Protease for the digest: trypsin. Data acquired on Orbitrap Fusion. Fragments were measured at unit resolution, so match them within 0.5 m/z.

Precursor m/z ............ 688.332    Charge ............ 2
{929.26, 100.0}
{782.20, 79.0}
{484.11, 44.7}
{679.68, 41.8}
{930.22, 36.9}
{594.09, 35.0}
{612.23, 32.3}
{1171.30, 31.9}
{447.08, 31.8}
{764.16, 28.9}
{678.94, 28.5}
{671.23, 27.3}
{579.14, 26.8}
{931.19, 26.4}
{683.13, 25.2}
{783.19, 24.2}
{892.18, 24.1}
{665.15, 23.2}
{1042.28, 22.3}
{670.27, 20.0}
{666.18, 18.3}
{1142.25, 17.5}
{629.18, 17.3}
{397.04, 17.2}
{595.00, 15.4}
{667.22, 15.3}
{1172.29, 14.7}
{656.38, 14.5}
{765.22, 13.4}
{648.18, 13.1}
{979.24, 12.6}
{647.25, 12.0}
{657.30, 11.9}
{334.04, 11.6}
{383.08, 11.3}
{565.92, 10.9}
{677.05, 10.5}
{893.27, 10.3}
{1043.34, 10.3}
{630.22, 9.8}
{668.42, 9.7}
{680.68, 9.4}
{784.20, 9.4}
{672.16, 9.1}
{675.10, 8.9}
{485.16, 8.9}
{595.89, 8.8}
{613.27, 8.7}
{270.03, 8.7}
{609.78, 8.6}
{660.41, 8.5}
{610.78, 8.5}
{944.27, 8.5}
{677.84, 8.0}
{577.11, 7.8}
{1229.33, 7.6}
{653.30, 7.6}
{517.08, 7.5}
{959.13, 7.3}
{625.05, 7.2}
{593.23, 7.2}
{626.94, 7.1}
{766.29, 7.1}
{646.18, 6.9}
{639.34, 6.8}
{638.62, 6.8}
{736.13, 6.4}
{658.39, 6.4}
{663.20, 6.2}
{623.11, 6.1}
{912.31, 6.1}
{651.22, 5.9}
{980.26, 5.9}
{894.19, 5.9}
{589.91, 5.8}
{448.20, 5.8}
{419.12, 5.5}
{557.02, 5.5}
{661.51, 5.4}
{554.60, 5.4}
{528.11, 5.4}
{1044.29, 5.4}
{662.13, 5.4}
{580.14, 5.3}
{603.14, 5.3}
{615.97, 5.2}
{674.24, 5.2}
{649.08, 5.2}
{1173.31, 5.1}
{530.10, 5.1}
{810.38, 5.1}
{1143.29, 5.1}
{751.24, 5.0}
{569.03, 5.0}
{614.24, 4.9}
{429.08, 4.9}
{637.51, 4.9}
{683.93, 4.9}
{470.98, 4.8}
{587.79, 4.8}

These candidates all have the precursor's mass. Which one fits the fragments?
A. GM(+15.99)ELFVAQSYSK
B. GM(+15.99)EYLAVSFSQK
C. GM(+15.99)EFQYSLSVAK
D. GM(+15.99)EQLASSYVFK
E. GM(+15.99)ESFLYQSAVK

Candidate A: GM(+15.99)ELFVAQSYSK. The b and y ion matches total 16 for A, 7 for B, 6 for C, 5 for D and 4 for E.

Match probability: 99%
Peak assignments: 334.04 b3, 397.04 y3, 419.12 a4, 429.08 b4-H2O, 447.08 b4, 448.20 b4 isotope, 484.11 y4, 485.16 y4 isotope, 594.09 b5, 595.00 b5 isotope, 612.23 y5, 613.27 y5 isotope, 665.15 y6-H2O or a6, 675.10 b6-H2O, 678.94 precursor-H2O++, 683.13 y6, 736.13 a7, 764.16 b7, 765.22 b7 isotope, 782.20 y7, 783.19 y7 isotope, 892.18 b8, 893.27 b8 isotope, 912.31 y8-NH3, 929.26 y8, 930.22 y8 isotope, 979.24 b9, 980.26 b9 isotope, 1042.28 y9, 1043.34 y9 isotope, 1142.25 b10, 1143.29 b10 isotope, 1171.30 y10, 1172.29 y10 isotope, 1229.33 b11